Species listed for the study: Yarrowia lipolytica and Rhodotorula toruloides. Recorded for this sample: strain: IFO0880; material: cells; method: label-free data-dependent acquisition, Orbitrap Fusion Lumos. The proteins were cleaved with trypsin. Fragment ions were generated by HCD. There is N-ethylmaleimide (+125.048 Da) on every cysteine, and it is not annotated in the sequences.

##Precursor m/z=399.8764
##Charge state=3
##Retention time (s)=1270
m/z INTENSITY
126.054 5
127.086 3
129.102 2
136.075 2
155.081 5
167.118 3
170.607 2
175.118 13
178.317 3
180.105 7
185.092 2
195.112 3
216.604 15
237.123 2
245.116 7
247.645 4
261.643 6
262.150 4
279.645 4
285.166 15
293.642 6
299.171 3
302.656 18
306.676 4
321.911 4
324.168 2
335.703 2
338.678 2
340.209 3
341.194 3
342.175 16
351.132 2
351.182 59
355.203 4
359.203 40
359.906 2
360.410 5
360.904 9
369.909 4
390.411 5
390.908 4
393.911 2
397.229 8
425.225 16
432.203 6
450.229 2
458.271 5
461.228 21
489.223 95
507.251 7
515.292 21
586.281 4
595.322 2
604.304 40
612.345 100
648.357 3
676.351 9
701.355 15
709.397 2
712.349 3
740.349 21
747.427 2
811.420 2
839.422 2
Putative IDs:
  RGAM[Oxidation]GPPGVPSR - 99%
Mods: oxidation on M4
Molecular formula: C49H84N18O15S
Monoisotopic mass: 1196.6084 Da
Error: -0.9 ppm
Matched intensity: 64%
Bonds covered: 9 of 11
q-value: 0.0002
Assignments: 127.086 internal GP-28, 155.081 internal GP, 167.118 internal PP-28, 175.118 y1, 180.105 y3^2+, 185.092 internal PS, 195.112 internal PP, 216.604 b4^2+, 245.116 b5^2+, 262.150 y2, 285.166 b3, 293.642 b6^2+, 306.676 y6^2+, 341.194 y3-18, 355.203 y7^2+, 359.203 y3, 425.225 b5-64, 432.203 b4, 458.271 y4, 461.228 a5, 489.223 b5, 515.292 y5, 586.281 b6, 595.322 y6-17, 612.345 y6, 676.351 b8-64, 709.397 y7, 712.349 a8, 740.349 b8, 811.420 a9, 839.422 b9